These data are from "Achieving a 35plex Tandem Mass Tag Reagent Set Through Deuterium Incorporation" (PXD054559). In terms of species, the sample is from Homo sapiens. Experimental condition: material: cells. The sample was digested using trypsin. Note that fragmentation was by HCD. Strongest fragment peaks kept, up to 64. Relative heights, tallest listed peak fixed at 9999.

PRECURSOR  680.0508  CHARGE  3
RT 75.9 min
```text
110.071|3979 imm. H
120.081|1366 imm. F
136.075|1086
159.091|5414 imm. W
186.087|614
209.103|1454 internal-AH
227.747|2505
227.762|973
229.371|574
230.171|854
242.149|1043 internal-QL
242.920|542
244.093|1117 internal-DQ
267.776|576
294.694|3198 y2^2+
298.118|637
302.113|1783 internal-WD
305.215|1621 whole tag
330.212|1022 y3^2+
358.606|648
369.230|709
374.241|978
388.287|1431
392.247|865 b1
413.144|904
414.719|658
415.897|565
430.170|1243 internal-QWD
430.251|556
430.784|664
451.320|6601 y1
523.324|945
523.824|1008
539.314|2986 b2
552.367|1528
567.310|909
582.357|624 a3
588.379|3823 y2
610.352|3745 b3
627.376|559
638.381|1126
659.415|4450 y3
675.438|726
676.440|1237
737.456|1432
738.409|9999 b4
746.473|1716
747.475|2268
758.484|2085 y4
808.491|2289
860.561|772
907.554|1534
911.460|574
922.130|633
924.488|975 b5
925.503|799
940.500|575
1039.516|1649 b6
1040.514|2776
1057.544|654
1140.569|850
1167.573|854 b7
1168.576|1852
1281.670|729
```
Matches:
1. (+304.21)-SFAQWDQLVAHK(+304.21) (0.99)
Modifications: a TMTpro tag on the N-terminus and a TMTpro tag on K12 | Molecular formula: C82[13C]14H146N20[15N]4O24 | Calculated monoisotopic mass: 2037.1293 Da | Bond coverage: 11 of 11 | Source protein: DNA-binding protein REPIN1 (REPIN1, Q9BWE0) | Location: 185-196 | Organism: Homo sapiens | Observed mass: 2037.131 Da | Order not shown by the fragments: none